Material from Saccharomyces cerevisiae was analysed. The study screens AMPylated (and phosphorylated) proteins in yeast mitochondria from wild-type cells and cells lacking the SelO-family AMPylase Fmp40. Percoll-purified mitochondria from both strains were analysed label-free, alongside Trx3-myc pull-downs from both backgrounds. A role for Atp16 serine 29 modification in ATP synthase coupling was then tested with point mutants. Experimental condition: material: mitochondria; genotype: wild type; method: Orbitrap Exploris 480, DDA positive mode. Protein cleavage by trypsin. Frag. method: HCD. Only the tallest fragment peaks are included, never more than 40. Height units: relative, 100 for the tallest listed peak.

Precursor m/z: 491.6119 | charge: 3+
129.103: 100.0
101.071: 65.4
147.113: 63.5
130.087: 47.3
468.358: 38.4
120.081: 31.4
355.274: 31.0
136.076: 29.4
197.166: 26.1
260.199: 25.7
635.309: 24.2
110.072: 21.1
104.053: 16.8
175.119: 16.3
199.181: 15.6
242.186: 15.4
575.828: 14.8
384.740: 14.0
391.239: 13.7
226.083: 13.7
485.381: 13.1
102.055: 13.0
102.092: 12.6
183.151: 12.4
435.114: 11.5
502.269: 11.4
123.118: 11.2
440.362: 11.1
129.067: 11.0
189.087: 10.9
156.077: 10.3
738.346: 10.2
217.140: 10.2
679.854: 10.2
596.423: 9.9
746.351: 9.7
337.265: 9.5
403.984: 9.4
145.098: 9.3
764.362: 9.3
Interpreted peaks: 101.07 imm Q | 102.06 imm E | 104.05 imm M | 129.10 y1-H2O | 130.09 y1-NH3 | 147.11 y1 | 242.19 b2 | 260.20 y2 | 337.27 b3-H2O | 355.27 b3 | 391.24 y3 | 440.36 a4 | 468.36 b4 | 502.27 y4-H2O | 596.42 b5 | 635.31 y5 | 746.35 y6-NH3
Likeliest peptide: KLLIQNQDEMLK
P(correct): 65%
Other candidates: KILIQNQDEMIK (confidence 30%)
These differ only by I and L, which have the same mass.